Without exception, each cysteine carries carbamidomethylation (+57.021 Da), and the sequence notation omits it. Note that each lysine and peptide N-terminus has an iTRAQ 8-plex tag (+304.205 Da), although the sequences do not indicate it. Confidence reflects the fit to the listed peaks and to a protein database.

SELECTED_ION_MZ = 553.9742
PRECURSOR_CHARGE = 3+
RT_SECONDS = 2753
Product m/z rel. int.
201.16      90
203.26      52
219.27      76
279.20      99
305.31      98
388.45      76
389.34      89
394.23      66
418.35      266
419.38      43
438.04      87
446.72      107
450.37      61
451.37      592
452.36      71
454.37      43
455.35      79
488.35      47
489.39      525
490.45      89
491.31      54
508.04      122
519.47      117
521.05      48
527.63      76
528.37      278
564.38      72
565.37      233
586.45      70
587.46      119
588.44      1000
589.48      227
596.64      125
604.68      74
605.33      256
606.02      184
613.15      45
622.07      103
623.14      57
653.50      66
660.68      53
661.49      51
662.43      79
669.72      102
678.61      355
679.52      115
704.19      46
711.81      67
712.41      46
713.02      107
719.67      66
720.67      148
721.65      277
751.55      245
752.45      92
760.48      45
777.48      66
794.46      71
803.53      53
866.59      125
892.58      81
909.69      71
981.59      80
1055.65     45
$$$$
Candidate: IAVYDDNNK
ID confidence: confident
Other possibilities: -
Mods: only the fixed ones | Formula: C59[13C]14H118N18[15N]2O23 | Monoisotopic mass: 1658.9089 Da | Explained intensity: 52% | Bond coverage: 8 of 8 | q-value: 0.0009
What each peak is:
* 588.44 = b3+
* 451.37 = y1+
* 489.39 = b2+
* 418.35 = b1+
* 605.33 = b8++
* 751.55 = b4+
* 565.37 = y2+
* 589.48 = b3+ iso1
* 866.59 = b5+
* 596.64 = b8-H2O++
* 622.07 = y8++
* 752.45 = b4+ iso1
* 490.45 = b2+ iso1
* 981.59 = b6+
* 455.35 = y5++
* 662.43 = y3-NH3+
* 794.46 = y4+
* 452.36 = y1+ iso1
* 586.45 = y7++
* 777.48 = y4-NH3+
* 419.38 = b1+ iso1

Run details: The biological material was derived from Rattus rattus. Experimental condition: material: INS-1E insulinoma cells; strain: INS-1E. Digestion of the proteins employed trypsin. How were the spectra acquired? On LTQ Orbitrap Velos, using CID. Fragments were measured at unit resolution, so match them within 0.5 m/z.